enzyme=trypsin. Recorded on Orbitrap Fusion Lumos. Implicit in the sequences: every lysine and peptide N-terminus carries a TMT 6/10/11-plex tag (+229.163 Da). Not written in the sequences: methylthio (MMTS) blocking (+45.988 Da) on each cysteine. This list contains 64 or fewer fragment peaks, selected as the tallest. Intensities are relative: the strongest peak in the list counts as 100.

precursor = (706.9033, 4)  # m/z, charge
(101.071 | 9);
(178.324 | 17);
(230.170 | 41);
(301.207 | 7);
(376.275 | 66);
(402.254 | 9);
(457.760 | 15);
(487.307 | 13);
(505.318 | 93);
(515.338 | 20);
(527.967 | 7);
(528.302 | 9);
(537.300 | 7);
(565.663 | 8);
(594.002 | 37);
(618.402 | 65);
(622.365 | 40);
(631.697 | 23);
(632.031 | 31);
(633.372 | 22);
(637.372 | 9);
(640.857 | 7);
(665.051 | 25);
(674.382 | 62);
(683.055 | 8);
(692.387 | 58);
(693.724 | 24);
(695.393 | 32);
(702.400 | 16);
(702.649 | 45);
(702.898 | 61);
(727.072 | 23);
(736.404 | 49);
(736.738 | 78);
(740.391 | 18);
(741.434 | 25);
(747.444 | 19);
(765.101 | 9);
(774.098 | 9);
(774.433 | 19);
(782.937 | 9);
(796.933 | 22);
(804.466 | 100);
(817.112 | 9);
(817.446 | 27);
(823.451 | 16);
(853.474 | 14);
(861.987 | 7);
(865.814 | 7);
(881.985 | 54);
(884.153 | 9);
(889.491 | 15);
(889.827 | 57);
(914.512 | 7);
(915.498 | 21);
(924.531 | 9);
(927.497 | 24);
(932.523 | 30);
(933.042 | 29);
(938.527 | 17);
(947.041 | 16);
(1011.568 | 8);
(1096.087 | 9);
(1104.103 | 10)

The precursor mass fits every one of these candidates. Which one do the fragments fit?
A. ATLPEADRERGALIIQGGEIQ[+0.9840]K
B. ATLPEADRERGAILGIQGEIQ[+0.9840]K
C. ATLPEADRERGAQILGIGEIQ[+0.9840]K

Candidate B, ATLPEADRERGAILGIQGEIQ[+0.9840]K. Ion matches (b and y): 19 for A, 23 for B and 17 for C.

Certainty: secure
Fragment assignments: 376.28: y1, 505.32: y2, 618.40: y3, 747.44: y4, 804.47: y5, 932.52: y6, 633.37: y15³⁺, 695.39: y17³⁺, 301.21: b1, 402.25: b2, 515.34: b3, 741.43: b5, 927.50: b7, 537.30: b13³⁺, 861.99: b14²⁺, 594.00: b15³⁺, 947.04: b16²⁺, 631.70: b16³⁺, 674.38: b17³⁺, 1104.10: b19²⁺, 736.40: b19³⁺, 774.10: b20³⁺, 817.11: b21³⁺, 487.31: y2-H2O, 914.51: y6-H2O, 915.50: y6-NH3, 457.76: y6-H2O²⁺, 740.39: b12-NH3²⁺, 796.93: b13-NH3²⁺, 853.47: b14-NH3²⁺, 881.99: b15-NH3²⁺, 938.53: b16-NH3²⁺, 702.40: precursor-H2O⁴⁺, 702.65: precursor-NH3⁴⁺, 101.07: imm(Q), 230.17: whole tag, 632.03: b16³⁺ iso1, 702.90: precursor-NH3⁴⁺ iso1, 736.74: b19³⁺ iso1, 774.43: b20³⁺ iso1